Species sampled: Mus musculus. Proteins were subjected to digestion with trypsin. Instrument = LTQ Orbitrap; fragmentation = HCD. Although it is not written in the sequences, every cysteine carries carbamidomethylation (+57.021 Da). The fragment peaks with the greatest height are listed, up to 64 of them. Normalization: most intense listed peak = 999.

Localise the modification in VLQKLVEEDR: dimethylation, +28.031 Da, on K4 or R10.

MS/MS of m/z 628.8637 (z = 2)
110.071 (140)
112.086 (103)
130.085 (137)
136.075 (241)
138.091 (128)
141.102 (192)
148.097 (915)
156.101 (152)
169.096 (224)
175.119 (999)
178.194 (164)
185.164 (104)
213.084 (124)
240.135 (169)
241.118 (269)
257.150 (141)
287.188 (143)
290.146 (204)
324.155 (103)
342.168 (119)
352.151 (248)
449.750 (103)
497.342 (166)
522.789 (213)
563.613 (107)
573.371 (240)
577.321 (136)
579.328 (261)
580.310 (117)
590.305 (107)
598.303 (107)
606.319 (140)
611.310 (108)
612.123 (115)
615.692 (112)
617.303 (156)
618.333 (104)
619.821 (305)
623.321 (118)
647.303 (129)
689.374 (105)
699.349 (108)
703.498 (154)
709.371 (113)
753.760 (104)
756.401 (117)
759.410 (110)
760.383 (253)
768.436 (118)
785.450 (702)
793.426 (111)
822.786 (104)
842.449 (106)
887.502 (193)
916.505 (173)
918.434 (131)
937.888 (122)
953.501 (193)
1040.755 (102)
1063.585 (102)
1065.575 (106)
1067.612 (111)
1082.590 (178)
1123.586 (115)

K4 bears the modification, and the peptide is VLQK(me2)LVEEDR. Agreement with y1 at 175.119, y2 at 290.146 and y6 at 760.383 is found for K4 but not for R10.

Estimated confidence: 0.90
Labelled peaks:
175.119,y1
579.328,y9²⁺
760.383,y6
522.789,y8²⁺
290.146,y2
1082.590,b9
916.505,y7
497.342,b4
647.303,y5
1065.575,b9-NH3
185.164,a2
112.086,immonium R-NH3
324.155,y5²⁺
449.750,y7-H2O²⁺